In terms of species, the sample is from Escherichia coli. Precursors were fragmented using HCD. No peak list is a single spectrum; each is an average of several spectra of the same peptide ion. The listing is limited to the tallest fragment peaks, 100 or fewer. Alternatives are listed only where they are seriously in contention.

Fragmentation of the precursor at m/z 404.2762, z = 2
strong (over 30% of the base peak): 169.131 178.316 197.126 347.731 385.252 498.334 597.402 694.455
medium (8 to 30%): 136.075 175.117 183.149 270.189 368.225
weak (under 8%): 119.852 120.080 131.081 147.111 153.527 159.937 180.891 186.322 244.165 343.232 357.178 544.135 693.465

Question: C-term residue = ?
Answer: That is arginine (R).

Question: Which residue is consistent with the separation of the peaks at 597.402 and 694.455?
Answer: The spacing comes out at 97.053. That corresponds to proline (P), residue mass 97.053.

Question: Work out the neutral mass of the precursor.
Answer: Multiplying (m/z − 1.00728) by 2 gives a neutral mass of 806.538 Da.

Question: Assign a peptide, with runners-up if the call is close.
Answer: {"IPVLPLR": "99%"}

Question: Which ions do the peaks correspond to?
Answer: 169.13 -> int. PV-CO, 175.12 -> y1, 183.15 -> a2, 197.13 -> int. PV, 270.19 -> y2-H2O, 347.73 -> y6^2+, 368.23 -> y3-NH3, 385.25 -> y3, 498.33 -> y4, 597.40 -> y5, 694.46 -> y6

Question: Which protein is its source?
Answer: Lon protease (lon, P0A9M0), residues 11 to 17.